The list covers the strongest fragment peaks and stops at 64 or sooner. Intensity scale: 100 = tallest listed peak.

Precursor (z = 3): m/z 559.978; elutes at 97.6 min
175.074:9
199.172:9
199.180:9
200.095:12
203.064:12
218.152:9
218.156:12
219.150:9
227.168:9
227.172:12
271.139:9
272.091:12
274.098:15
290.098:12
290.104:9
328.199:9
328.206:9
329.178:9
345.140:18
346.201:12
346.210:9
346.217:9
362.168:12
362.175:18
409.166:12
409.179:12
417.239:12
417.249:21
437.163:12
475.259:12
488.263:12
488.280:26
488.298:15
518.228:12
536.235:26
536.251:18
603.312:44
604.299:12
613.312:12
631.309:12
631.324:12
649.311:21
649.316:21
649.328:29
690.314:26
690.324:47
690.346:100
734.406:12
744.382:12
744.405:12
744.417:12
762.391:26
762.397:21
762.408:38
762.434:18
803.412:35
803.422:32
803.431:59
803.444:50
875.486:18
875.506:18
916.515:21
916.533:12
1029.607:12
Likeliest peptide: SSDFVILLISDAAQAK
Reliability: near certain, 99%
Intensity explained: 45%
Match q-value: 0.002
Neutral mass: 1676.912 Da
Residues the ladder does not order: A15-K16
Labelled peaks: 175.074: b2, 218.152: y2, 271.139: internal-AAQ, 272.091: b3-H2O, 290.098: b3, 328.199: y3-H2O, 329.178: y3-NH3, 345.140: internal-SDAA, 346.210: y3, 362.175: internal-DFV, 417.249: y4, 437.163: b4, 475.259: internal-DFVI, 488.280: y5, 518.228: b5-H2O, 536.235: b5, 603.312: y6, 631.309: b6-H2O, 649.316: b6, 690.346: y7, 744.382: b7-H2O, 762.408: b7, 803.422: y8, 875.486: b8, 916.515: y9, 1029.607: y10

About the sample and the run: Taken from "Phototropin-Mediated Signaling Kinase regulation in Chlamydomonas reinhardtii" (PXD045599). Source species: Chlamydomonas reinhardtii. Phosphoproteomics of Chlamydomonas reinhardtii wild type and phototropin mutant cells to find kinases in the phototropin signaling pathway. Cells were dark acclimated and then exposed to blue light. The sample was digested using trypsin. The mass spectrometer was TripleTOF 5600.